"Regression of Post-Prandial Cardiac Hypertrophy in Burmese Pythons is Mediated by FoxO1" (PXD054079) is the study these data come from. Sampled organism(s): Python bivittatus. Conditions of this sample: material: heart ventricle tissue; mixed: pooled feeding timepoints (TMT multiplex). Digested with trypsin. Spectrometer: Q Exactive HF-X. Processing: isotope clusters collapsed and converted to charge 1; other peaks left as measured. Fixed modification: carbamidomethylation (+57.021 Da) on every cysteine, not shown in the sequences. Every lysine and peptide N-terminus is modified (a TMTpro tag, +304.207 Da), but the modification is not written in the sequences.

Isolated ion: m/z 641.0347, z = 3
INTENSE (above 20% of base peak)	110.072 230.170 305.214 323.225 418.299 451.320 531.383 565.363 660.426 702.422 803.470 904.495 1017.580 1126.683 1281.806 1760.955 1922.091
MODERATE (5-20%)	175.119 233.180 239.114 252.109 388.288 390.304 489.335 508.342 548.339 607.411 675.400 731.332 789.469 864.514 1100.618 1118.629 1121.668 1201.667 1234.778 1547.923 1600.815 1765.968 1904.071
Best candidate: ILEEDITTHNK (prob. 0.99)
Modified residues: only the fixed ones
Formula: C72[13C]14H143N17[15N]4O27
Calculated mass: 1920.0813 Da
Precursor mass error: +0.5 ppm
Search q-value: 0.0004
Source protein: Dystonin (DST, A0A9F5N2J8)
Peak annotations:
451.320 y1
565.363 y2
702.422 y3
803.470 y4
418.299 b1
531.383 b2
660.426 b3
789.469 b4
904.495 b5
1017.580 b6
1118.629 b7
548.339 y2-NH3
1100.618 b7-H2O
1201.667 b8-H2O
390.304 a1
239.114 int TH
252.109 int HN
110.072 H immonium
305.214 intact tag